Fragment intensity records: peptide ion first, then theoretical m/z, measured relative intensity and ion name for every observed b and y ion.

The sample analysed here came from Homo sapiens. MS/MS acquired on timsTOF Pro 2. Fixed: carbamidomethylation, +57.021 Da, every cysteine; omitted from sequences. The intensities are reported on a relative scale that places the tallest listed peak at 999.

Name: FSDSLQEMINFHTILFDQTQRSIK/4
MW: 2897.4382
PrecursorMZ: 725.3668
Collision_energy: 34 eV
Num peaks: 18
350.135 333 b3
437.167 585 b4
503.330 348 y4
550.251 691 b5
674.883 368 y11 2+
725.407 631 y12 2+
732.436 303 y6
793.936 197 y13 2+
860.495 363 y7
867.470 580 y14 2+
924.492 999 y15 2+
981.034 389 y16 2+
1046.554 878 y17 2+
1111.075 444 y18 2+
1122.590 202 y9
1175.105 424 y19 2+
1235.674 272 y10
1348.758 298 y11

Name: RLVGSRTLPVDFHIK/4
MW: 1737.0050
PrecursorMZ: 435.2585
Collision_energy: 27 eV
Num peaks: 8
260.197 554 y2
270.192 739 b2
369.261 609 b3
385.735 999 b7 2+
397.256 595 y3
442.277 671 b8 2+
544.324 821 y4
597.851 999 b11 2+

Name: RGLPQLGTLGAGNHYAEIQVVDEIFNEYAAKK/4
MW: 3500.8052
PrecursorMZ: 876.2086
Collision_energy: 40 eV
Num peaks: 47
275.208 452 y2
327.214 319 b3
412.243 531 b8 2+
417.282 303 y4
468.785 397 b9 2+
485.753 102 y8 2+
497.296 448 b10 2+
542.295 401 y9 2+
552.325 330 b5
580.345 460 y5
606.817 598 y10 2+
618.346 586 b13 2+
664.330 503 y11 2+
665.409 271 b6
686.876 500 b14 2+
709.388 326 y6
713.864 429 y12 2+
722.431 460 b7
763.398 43 y13 2+
768.408 413 b15 2+
803.926 201 b16 2+
823.431 881 y7
823.478 114 b8
868.447 555 b17 2+
924.989 122 b18 2+
936.562 381 b9
970.499 551 y8
984.010 252 y17 2+
989.019 999 b19 2+
993.584 106 b10
1038.553 228 b20 2+
1064.621 240 b11
1065.541 334 y18 2+
1083.583 307 y9
1088.087 220 b21 2+
1145.601 621 b22 2+
1191.092 688 y20 2+
1210.122 342 b23 2+
1212.626 145 y10
1235.686 236 b13
1266.664 472 b24 2+
1283.632 460 y23 2+
1327.653 193 y11
1390.698 35 y25 2+
1397.220 283 b26 2+
1419.209 47 y26 2+
1426.721 342 y12

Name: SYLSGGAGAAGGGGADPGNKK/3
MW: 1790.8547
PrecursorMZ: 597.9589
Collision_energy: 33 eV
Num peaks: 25
251.103 175 b2
364.187 254 b3
393.709 404 y8 2+
422.220 137 y9 2+
446.272 142 y4
451.219 254 b4
479.241 315 y11 2+
514.760 308 y12 2+
543.325 999 y5
550.278 348 y13 2+
565.262 226 b6
578.789 305 y14 2+
614.307 437 y15 2+
642.818 384 y16 2+
658.352 252 y6
714.845 610 y18 2+
729.389 155 y7
771.387 259 y19 2+
786.410 178 y8
835.394 287 b10
843.432 198 y9
900.453 275 y10
957.475 163 y11
1028.512 208 y12
1099.549 66 y13

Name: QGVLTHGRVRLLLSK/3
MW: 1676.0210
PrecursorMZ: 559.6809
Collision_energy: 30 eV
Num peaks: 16
234.145 265 y2
285.156 311 b3
460.313 265 y4
521.348 847 y9 2+
573.397 85 y5
589.878 280 y10 2+
609.365 180 b11 2+
640.401 999 y11 2+
665.907 442 b12 2+
696.944 962 y12 2+
722.449 259 b13 2+
746.478 798 y13 2+
765.965 475 b14 2+
774.988 366 y14 2+
948.537 198 b9
1178.748 168 y10

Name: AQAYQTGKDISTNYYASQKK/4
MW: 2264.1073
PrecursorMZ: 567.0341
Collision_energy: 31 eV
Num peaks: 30
271.140 205 b3
403.266 113 y3
434.203 239 b4
444.235 264 y7 2+
482.230 356 b9 2+
490.298 433 y4
501.256 208 y8 2+
551.780 288 y9 2+
561.336 999 y5
562.262 63 b5
595.296 406 y10 2+
651.838 142 y11 2+
663.310 93 b6
689.833 201 b13 2+
709.352 318 y12 2+
724.399 760 y6
773.399 194 y13 2+
801.910 228 y14 2+
852.434 485 y15 2+
887.462 331 y7
916.463 270 y16 2+
963.453 142 b9
997.995 241 y17 2+
1001.505 169 y8
1033.513 111 y18 2+
1076.537 145 b10
1102.553 77 y9
1163.569 81 b11
1189.585 156 y10
1302.669 99 y11

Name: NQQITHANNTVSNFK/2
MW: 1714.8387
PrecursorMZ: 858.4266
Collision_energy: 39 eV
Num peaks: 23
294.181 410 y2
371.167 690 b3
408.224 802 y3
484.251 775 b4
495.256 932 y4
585.299 348 b5
594.325 578 y5
695.372 999 y6
722.358 573 b6
793.395 539 b7
809.415 342 y7
907.438 157 b8
923.458 270 y8
994.495 208 y9
1021.481 270 b9
1122.529 443 b10
1131.554 298 y10
1221.597 539 b11
1232.602 517 y11
1345.686 544 y12
1422.672 213 b13
1473.745 123 y13
1569.740 253 b14

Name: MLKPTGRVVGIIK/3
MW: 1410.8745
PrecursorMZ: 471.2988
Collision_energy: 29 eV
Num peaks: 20
260.197 280 y2
373.227 294 b3
392.774 461 y7 2+
430.302 205 y4
442.263 401 b8 2+
470.280 173 b4
491.797 184 b9 2+
520.308 325 b10 2+
520.335 999 y10 2+
576.850 385 b11 2+
584.382 475 y11 2+
628.439 24 y6
640.924 359 y12 2+
784.450 170 b7
841.562 147 y8
883.518 178 b8
942.609 178 y9
1039.608 346 b10
1039.662 225 y10
1152.692 252 b11

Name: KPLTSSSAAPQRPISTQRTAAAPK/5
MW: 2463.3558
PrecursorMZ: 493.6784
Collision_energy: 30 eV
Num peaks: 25
244.166 666 y2
339.239 202 b3
351.195 690 b7 2+
386.240 945 y4
422.232 862 b9 2+
440.287 910 b4
515.786 880 y10 2+
527.319 934 b5
614.351 874 b6
620.854 672 y12 2+
661.365 333 b13 2+
698.905 719 y13 2+
701.383 999 b7
714.426 446 y7
761.423 833 b15 2+
762.934 238 y14 2+
772.420 993 b8
811.460 642 y15 2+
811.947 470 b16 2+
842.484 606 y8
846.979 428 y16 2+
969.529 404 y19 2+
1030.564 178 y10
1068.568 131 b11
1240.701 220 y12

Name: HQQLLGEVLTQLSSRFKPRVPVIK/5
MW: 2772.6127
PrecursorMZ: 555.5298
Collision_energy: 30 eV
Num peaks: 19
266.125 605 b2
339.190 552 b6 2+
394.183 999 b3
507.267 752 b4
560.311 683 b10 2+
620.352 594 b5
677.373 494 b6
707.438 820 y12 2+
763.980 741 y13 2+
767.915 384 b14 2+
806.416 778 b7
808.540 315 y7
828.009 579 y14 2+
878.533 426 y15 2+
905.484 415 b8
935.075 783 y16 2+
984.609 358 y17 2+
1077.641 515 y19 2+
1083.704 200 y9

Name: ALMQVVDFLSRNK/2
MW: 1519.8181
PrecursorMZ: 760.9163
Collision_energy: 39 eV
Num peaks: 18
261.156 620 y2
316.169 579 b3
417.257 597 y3
444.228 491 b4
504.289 408 y4
543.296 999 b5
617.373 331 y5
642.364 65 b6
757.391 343 b7
764.441 922 y6
879.468 904 y7
904.460 449 b8
978.537 520 y8
1017.544 183 b9
1077.605 834 y9
1205.664 248 y10
1336.704 307 y11
1374.720 284 b12